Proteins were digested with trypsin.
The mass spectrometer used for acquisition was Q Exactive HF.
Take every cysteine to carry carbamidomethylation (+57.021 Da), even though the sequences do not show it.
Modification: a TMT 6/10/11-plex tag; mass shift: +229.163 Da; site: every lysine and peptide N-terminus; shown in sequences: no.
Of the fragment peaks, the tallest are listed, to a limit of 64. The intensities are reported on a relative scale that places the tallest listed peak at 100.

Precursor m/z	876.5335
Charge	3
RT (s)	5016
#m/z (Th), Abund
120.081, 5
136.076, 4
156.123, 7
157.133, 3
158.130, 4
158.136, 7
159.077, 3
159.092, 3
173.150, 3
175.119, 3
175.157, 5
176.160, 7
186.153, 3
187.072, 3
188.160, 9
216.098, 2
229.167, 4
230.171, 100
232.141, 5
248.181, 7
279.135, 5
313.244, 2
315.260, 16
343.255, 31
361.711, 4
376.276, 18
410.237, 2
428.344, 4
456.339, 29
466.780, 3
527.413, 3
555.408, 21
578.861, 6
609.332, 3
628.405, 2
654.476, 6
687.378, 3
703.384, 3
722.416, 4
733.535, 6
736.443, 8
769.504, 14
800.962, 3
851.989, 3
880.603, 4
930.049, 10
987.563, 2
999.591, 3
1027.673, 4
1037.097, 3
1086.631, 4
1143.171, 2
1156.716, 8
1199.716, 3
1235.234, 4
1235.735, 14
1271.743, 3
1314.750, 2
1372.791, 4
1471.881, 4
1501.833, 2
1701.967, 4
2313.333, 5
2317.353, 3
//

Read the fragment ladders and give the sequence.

Precursor m/z 876.5335, charge 3+, neutral mass 2626.579 Da.

y ladder, read from the C-terminal end, beginning with water plus a proton (19.018):
y1 376.276: +357.258 = K(+229.16)
y2 733.535: +357.259 = K(+229.16)
y3 880.603: +147.068 = F
y4 1027.673: +147.070 = F
y5 1156.716: +129.043 = E
y6 1271.743: +115.027 = D
y7 1372.791: +101.048 = T
y8 1501.833: +129.042 = E
Delta mass, final y ion to intact peptide (MH+): 1125.75 = a gap, not read here

b fragments, read from the N-terminus, starting with one proton (1.007):
b1 343.255: +342.248 = L/I with the terminal +229.16
b2 456.339: +113.084 = L/I
b3 555.408: +99.069 = V
b4 654.476: +99.068 = V
b5 769.504: +115.028 = D
b? 1471.881: +702.377 = a gap, not read here

The complement of y 1501.833 lies 357.26 from b 769.504: K(+229.16)

The peptide comes out as LLVVDKETDEFFKK, calculated mass 2626.576 Da. The mass differences alone cannot distinguish L from I.

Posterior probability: 0.99
Annotation: 230.171 whole tag, 343.255 b1+, 456.339 b2+, 555.408 b3+, 376.276 y1+, 315.260 a1+, 769.504 b5+, 930.049 y9++, 736.443 b9++, 1156.716 y5+, 654.476 b4+, 733.535 y2+, 578.861 y5++, 120.081 imm. F, 880.603 y3+, 1027.673 y4+, 428.344 a2+, 1372.791 y7+, 1471.881 b9+, 1086.631 y12++, 703.384 internal DKET, 527.413 a3+, 1271.743 y6+, 800.962 b10++, 1037.097 y11++, 1143.171 y13++, 987.563 y10++, 1501.833 y8+, 628.405 b7++